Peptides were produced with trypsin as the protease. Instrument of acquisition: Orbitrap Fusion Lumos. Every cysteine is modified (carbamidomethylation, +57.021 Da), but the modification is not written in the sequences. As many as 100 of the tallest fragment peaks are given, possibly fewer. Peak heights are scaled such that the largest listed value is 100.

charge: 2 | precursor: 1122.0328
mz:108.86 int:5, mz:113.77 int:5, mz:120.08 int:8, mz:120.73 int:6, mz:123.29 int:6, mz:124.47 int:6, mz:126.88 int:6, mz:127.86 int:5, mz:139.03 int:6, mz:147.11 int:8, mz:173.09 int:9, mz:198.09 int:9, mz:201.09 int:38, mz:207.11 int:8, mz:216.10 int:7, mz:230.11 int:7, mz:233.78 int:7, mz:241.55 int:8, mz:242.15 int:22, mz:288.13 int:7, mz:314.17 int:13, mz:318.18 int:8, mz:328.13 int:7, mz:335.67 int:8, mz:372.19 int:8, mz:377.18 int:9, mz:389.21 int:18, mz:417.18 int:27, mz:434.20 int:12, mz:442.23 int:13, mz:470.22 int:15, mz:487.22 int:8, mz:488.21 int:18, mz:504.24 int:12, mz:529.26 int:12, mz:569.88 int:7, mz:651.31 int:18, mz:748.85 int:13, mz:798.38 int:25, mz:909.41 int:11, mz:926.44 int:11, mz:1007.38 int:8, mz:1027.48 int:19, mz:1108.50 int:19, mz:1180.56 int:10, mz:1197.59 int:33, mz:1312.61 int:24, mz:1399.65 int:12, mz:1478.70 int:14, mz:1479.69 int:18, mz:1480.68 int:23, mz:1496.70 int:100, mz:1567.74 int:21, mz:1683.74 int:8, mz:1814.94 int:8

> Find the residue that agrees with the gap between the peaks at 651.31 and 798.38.
The step is 147.07; phenylalanine (F) has residue mass 147.07 and matches it.

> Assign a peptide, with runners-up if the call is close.
AEIQSFAPSN(deam)GLTQFFDANGK, 99%

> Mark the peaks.
1496.70 [y14], 201.09 [b2], 1197.59 [y11], 798.38 [y7], 1312.61 [y12], 242.15 [internal IQ], 1567.74 [y15], 1027.48 [y9], 1479.69 [y14-H2O isotope], 389.21 [y4], 651.31 [y6], 470.22 [internal PSN(deam)GL], 1478.70 [y14-H2O], 314.17 [b3], 748.85 [y14^2+], 442.23 [b4], 504.24 [y5], 1399.65 [y13], 529.26 [b5], 434.20 [internal QSFA], 909.41 [y8-NH3], 926.44 [y8], 1180.56 [y11-NH3], 198.09 [internal QS-H2O], 173.09 [a2], 377.18 [internal TQF], 372.19 [y4-NH3], 487.22 [y5-NH3], 120.08 [F immonium], 147.11 [y1], 318.18 [y3], 216.10 [internal QS], 230.11 [internal TQ]

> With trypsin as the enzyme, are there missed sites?
None present.